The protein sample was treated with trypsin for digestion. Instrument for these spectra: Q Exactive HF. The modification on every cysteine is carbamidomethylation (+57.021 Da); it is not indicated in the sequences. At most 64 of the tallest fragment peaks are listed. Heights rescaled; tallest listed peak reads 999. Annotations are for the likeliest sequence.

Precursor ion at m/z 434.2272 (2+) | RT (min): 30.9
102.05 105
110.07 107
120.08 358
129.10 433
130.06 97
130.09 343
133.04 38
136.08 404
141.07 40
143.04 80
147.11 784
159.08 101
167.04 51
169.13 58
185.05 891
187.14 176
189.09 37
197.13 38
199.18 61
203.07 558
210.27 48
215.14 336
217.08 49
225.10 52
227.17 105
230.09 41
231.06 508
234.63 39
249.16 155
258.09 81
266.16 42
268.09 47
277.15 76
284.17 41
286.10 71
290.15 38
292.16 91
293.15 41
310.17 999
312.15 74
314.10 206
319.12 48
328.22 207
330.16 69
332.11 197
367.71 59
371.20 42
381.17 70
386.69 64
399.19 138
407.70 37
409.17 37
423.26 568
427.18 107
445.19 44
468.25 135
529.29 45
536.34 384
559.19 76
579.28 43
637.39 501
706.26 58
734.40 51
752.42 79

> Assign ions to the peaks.
* 147.11 = y1 +K
* 310.17 = y2 +Y
* 423.26 = y3 +L
* 536.34 = y4 +L
* 637.39 = y5 +T
* 752.42 = y6 +D
* 231.06 = b2 +DD
* 332.11 = b3 +T
* 445.19 = b4 +L
* 129.10 = y1-H2O
* 130.09 = y1-NH3
* 292.16 = y2-H2O
* 293.15 = y2-NH3
* 734.40 = y6-H2O
* 367.71 = y6-H2O++
* 314.10 = b3-H2O
* 427.18 = b4-H2O
* 203.07 = a2
* 187.14 = int TL-CO
* 189.09 = int DT-CO
* 197.13 = int TL-H2O
* 199.18 = int LL-CO
* 215.14 = int TL
* 217.08 = int DT
* 227.17 = int LL
* 249.16 = int LY-CO
* 277.15 = int LY
* 312.15 = int DTL-H2O
* 328.22 = int TLL
* 330.16 = int DTL
* 136.08 = imm(Y)

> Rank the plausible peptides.
* DDTLLYK (99%)

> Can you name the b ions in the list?
b2, b3 and b4.

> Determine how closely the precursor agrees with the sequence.
theoretical_mz=434.2266; error=+1.5 ppm.

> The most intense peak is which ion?
The signal at m/z 310.17 corresponds to y2, namely the last 2 residues (YK), charge 1+.

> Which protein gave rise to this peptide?
ZP domain-containing protein-like (LOC116286477, A0A6P8H8V9, Actinia tenebrosa), residues 247 to 253.